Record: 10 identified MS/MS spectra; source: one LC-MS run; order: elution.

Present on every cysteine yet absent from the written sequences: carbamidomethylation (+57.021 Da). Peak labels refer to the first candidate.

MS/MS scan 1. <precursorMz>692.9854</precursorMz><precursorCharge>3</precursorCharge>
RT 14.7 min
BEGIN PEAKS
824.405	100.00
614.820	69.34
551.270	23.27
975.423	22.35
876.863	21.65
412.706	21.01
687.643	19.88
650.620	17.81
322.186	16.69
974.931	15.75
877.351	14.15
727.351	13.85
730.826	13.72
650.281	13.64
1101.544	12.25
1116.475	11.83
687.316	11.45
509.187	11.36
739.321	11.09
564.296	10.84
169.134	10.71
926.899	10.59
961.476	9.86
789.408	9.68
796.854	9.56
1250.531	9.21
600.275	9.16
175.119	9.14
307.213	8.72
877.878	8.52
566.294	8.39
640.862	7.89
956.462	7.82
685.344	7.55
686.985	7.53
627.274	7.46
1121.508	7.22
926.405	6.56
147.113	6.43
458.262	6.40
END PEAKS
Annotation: y1 at 175.119 | y4 at 564.296 | y5 at 727.351 | y6 at 824.405 | y6^2+ at 412.706 | y7 at 961.476 | y8 at 1121.508 | y9 at 1250.531 | y12^2+ at 796.854 | y13^2+ at 876.863 | y14^2+ at 926.405 | y15^2+ at 974.931 | b5 at 600.275 | b8 at 956.462 | b9 at 1116.475 | b10^2+ at 627.274 | y11-17^2+ at 730.826 | b3-18 at 307.213 | prec-18^3+ at 686.985 | prec-17^3+ at 687.316
Best match: KPVCN[Deamidated]QVECHPYFNQR
Reliability: 0.90
Competing matches: KPVCNQ[Deamidated]VECHPYFNQR (0.10)
Same sequence; the site is what is uncertain.
Mods: deamidation on N5
Backbone bonds with an ion: 12 of 15
Precursor neutral mass: 2075.934 Da

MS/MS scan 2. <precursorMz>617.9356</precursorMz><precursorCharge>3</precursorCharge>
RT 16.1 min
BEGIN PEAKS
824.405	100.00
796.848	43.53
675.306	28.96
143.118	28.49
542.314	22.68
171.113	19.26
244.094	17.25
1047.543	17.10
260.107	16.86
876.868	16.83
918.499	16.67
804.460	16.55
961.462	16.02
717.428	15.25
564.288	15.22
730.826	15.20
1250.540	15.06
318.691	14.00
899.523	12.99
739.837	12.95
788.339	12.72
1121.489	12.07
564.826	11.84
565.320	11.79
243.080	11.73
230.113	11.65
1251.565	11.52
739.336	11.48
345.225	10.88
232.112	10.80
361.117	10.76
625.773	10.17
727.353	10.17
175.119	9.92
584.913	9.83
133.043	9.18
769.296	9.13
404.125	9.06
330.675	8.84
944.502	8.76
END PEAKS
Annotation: y1 at 175.119 | y4 at 564.288 | y5 at 727.353 | y6 at 824.405 | y7 at 961.462 | y8 at 1121.489 | y9 at 1250.540 | y9^2+ at 625.773 | y10^2+ at 675.306 | y11^2+ at 739.336 | y12^2+ at 796.848 | y13^2+ at 876.868 | y13^3+ at 584.913 | b2 at 260.107 | y11-17^2+ at 730.826 | y12-17^2+ at 788.339 | a2 at 232.112 | N[Deamidated]Q internal at 244.094 | CN[Deamidated]Q internal at 404.125 | immonium C(cam) at 133.043 | y11^2+ M+1 at 739.837
Best match: VCN[Deamidated]QVECHPYFNQR
Reliability: 0.90
Competing matches: VCNQ[Deamidated]VECHPYFNQR (0.05)
Same sequence; the site is what is uncertain.
Mods: deamidation on N3
Backbone bonds with an ion: 11 of 13
Precursor neutral mass: 1850.785 Da

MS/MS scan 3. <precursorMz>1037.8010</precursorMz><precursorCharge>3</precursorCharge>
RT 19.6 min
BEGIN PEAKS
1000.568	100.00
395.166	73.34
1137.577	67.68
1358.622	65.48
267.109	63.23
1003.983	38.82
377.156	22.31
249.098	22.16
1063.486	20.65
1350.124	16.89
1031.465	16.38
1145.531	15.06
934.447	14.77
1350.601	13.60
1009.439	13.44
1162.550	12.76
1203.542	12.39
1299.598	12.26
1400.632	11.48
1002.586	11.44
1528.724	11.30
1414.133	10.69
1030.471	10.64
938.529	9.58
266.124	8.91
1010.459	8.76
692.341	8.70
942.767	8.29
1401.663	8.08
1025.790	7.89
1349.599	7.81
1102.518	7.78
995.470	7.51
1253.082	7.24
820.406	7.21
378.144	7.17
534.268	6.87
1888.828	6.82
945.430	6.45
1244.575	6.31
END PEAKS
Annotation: y4 at 534.268 | y6 at 692.341 | y7 at 820.406 | y8 at 934.447 | y9 at 1063.486 | y10 at 1162.550 | y11 at 1299.598 | y12 at 1400.632 | y13 at 1528.724 | y16 at 1888.828 | y20^2+ at 1145.531 | y24^2+ at 1358.622 | b2 at 267.109 | b3 at 395.166 | y24-18^2+ at 1349.599 | y24-17^2+ at 1350.124 | y25-17^2+ at 1414.133 | b2-18 at 249.098 | b3-18 at 377.156 | b3-17 at 378.144 | prec-18^3+ at 1031.465 | HQ internal at 266.124
Best match: EHQPDVDSSNICTVQTHVENQSANCLK via the M+1 peak
Reliability: 0.90
Competing matches: n/a
Mods: only the fixed ones
Backbone bonds with an ion: 13 of 26
Precursor neutral mass: 3110.381 Da (M+1 peak)

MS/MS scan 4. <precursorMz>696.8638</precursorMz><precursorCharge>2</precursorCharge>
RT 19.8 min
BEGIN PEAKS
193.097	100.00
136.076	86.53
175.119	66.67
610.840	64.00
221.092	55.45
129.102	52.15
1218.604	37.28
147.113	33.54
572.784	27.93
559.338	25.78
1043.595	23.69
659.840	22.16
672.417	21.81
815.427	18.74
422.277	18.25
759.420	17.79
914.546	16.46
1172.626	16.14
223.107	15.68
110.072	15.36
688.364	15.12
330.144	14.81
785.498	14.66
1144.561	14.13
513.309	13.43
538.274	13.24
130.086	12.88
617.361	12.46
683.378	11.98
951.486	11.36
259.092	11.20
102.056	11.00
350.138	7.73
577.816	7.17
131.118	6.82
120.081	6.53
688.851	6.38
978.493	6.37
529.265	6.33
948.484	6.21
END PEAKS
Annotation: y1 at 147.113 | y3 at 422.277 | y4 at 559.338 | y5 at 672.417 | y6 at 785.498 | y7 at 914.546 | y8 at 1043.595 | y9 at 1172.626 | b2 at 221.092 | b3 at 350.138 | y1-18 at 129.102 | y1-17 at 130.086 | y9-18^2+ at 577.816 | y10-17^2+ at 659.840 | a2 at 193.097 | EE internal at 259.092 | immonium E at 102.056 | immonium H at 110.072 | immonium F at 120.081 | immonium Y at 136.076
Best match: GYEEEIIHFKK
Reliability: 0.99
Competing matches: n/a
Mods: none
Backbone bonds with an ion: 8 of 10
Precursor neutral mass: 1391.713 Da

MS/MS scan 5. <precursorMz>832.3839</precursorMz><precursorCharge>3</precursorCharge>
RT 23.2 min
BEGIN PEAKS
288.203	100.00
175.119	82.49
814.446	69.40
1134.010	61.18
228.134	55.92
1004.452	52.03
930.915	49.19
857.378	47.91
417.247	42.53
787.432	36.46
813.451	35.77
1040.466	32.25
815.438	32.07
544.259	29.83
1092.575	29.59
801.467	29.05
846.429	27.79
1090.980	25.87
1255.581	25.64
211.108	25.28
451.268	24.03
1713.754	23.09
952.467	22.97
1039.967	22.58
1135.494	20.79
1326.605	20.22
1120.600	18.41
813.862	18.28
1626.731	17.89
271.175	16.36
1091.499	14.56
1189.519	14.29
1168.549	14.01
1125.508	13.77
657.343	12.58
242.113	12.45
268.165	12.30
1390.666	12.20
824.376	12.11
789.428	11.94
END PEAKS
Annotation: y1 at 175.119 | y2 at 288.203 | y3 at 451.268 | y6 at 824.376 | y7 at 952.467 | y10 at 1255.581 | y14 at 1626.731 | y14^2+ at 813.862 | y15 at 1713.754 | y15^2+ at 857.378 | y16^2+ at 930.915 | y17^2+ at 1004.452 | y18^2+ at 1039.967 | y20^2+ at 1134.010 | b2 at 228.134 | b10 at 1040.466 | b13 at 1326.605 | y2-17 at 271.175 | y20-17^2+ at 1125.508 | y21-17^2+ at 1189.519 | b2-17 at 211.108
Best match: VQSTAFFSGDQASTDKEEDYIR via the M+1 peak
Reliability: 0.90
Competing matches: n/a
Mods: none
Backbone bonds with an ion: 14 of 21
Precursor neutral mass: 2494.130 Da (M+1 peak)

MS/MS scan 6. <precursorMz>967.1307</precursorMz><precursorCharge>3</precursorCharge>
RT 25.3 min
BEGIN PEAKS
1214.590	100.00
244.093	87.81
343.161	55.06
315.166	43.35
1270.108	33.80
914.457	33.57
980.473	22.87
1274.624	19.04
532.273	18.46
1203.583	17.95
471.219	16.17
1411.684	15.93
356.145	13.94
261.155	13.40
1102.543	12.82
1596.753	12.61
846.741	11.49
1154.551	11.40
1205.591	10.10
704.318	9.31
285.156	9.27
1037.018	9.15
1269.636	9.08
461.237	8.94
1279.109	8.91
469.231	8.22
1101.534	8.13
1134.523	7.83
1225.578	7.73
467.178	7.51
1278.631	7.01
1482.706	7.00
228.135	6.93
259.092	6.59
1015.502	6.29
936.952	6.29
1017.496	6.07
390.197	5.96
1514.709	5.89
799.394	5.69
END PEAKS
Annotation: y2 at 261.155 | y3 at 390.197 | y4 at 461.237 | y5 at 532.273 | y7 at 704.318 | y9 at 914.457 | y10 at 1015.502 | y11 at 1102.543 | y12 at 1203.583 | y13 at 1274.624 | y14 at 1411.684 | y15 at 1482.706 | y16 at 1596.753 | y18^2+ at 936.952 | y19^2+ at 980.473 | y20^2+ at 1037.018 | y21^2+ at 1101.534 | y23^2+ at 1214.590 | y24^2+ at 1278.631 | b3 at 244.093 | b4 at 343.161 | b5 at 471.219 | y8-18 at 799.394 | y23-18^2+ at 1205.591 | y24-17^2+ at 1270.108 | a4 at 315.166 | VQ internal at 228.135 | EE internal at 259.092 | GVQ internal at 285.156 | PEE internal at 356.145 | PEEI internal at 469.231
Best match: DAGVQPEEISYINAHATSTPLGDAAENK via the M+1 peak
Reliability: 0.90
Competing matches: n/a
Mods: none
Backbone bonds with an ion: 20 of 27
Precursor neutral mass: 2898.370 Da (M+1 peak)

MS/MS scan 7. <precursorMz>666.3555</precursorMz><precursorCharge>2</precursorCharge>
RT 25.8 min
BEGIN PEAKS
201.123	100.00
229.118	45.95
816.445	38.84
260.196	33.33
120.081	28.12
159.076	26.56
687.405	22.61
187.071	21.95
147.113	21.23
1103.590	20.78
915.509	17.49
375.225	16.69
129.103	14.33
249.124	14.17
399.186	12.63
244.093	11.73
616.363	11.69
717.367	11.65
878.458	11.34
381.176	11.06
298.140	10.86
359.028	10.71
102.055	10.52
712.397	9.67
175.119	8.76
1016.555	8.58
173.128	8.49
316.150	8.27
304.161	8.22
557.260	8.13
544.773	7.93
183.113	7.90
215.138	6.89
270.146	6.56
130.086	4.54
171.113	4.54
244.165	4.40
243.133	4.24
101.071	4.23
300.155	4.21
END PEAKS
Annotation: y1 at 147.113 | y2 at 260.196 | y3 at 375.225 | y5 at 616.363 | y6 at 687.405 | y7 at 816.445 | y8 at 915.509 | y9 at 1016.555 | y10 at 1103.590 | b2 at 229.118 | b3 at 316.150 | y1-18 at 129.103 | y1-17 at 130.086 | b3-18 at 298.140 | b4-18 at 399.186 | a2 at 201.123 | QN[Deamidated] internal at 244.093 | VEA internal at 300.155 | immonium Q at 101.071 | immonium E at 102.055
Best match: DLSTVEALQN[Deamidated]LK
Reliability: 0.98
Competing matches: n/a
Mods: deamidation on N10
Backbone bonds with an ion: 9 of 11
Precursor neutral mass: 1330.696 Da

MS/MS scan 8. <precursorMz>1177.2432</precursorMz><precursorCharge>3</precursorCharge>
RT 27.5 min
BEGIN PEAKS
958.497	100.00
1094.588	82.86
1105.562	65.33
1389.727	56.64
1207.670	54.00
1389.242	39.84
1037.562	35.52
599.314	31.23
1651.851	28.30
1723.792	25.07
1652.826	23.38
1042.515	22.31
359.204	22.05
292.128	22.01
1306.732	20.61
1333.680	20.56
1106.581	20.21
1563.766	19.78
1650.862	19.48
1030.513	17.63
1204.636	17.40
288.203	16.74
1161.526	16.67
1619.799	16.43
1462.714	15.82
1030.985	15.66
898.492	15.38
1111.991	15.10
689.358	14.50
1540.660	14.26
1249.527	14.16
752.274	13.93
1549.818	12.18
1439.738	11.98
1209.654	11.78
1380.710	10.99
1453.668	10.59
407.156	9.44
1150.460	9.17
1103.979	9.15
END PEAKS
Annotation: y5 at 599.314 | y9 at 1037.562 | y10 at 1094.588 | y11 at 1207.670 | y12 at 1306.732 | y14 at 1549.818 | y15 at 1650.862 | y25^2+ at 1389.242 | y26^2+ at 1439.738 | b2 at 292.128 | b3 at 407.156 | b6 at 752.274 | b13 at 1540.660 | b19^2+ at 1111.991 | b20^2+ at 1161.526 | y25-17^2+ at 1380.710
Best match: YQDEDTPPQEHISPQITNEVIGPELVHVSEK via the M+1 peak
Reliability: 0.90
Competing matches: n/a
Mods: none
Backbone bonds with an ion: 12 of 30
Precursor neutral mass: 3528.708 Da (M+1 peak)

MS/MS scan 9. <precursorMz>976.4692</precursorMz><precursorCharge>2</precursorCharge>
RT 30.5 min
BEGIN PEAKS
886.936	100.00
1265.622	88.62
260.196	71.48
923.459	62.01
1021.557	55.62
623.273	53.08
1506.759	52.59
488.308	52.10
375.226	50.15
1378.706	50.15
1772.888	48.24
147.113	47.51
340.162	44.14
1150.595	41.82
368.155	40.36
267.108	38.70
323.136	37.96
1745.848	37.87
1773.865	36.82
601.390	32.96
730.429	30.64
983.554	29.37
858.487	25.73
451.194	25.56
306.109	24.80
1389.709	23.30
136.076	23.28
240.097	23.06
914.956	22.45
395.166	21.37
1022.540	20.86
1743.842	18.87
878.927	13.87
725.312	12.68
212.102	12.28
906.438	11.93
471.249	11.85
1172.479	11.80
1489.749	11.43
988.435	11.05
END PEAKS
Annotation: y1 at 147.113 | y2 at 260.196 | y3 at 375.226 | y4 at 488.308 | y5 at 601.390 | y6 at 730.429 | y7 at 858.487 | y8 at 1021.557 | y9 at 1150.595 | y10 at 1265.622 | y11 at 1378.706 | y12 at 1506.759 | y12-17 at 1489.749 | y14-17 at 1745.848 | immonium Y at 136.076
Best match: [Acetyl]-M[Oxidation]QQQLDEYQELLDIK
Reliability: 0.99
Competing matches: n/a
Mods: acetylation on the N-terminus and oxidation on M1
Backbone bonds with an ion: 12 of 14
Precursor neutral mass: 1950.924 Da

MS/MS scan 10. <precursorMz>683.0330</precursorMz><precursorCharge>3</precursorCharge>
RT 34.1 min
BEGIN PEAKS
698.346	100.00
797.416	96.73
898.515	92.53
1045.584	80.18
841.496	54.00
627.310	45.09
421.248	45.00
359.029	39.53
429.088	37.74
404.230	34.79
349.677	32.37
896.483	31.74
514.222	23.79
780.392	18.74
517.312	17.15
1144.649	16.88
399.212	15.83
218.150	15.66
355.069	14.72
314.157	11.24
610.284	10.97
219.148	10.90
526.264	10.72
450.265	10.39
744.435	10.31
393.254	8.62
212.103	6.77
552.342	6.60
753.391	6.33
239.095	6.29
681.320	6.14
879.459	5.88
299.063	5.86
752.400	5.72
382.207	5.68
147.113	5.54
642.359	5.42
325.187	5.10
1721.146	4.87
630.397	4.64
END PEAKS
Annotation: y1 at 147.113 | y2 at 218.150 | y3 at 404.230 | y4 at 517.312 | y5 at 630.397 | y6 at 744.435 | y7 at 841.496 | y7^2+ at 421.248 | y8 at 898.515 | y9 at 1045.584 | y10 at 1144.649 | PNL internal at 325.187 | GPNL internal at 382.207
Best match: [Acetyl]-M[Oxidation]TNTNLAVVFGPNLLWAK
Reliability: 0.90
Competing matches: n/a
Mods: acetylation on the N-terminus and oxidation on M1
Backbone bonds with an ion: 10 of 17
Precursor neutral mass: 2046.077 Da

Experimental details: This one is from Homo sapiens. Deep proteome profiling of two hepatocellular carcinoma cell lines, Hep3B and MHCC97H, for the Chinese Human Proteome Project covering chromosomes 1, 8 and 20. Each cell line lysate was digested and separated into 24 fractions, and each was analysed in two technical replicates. Tandem mass spectra were obtained by HCD.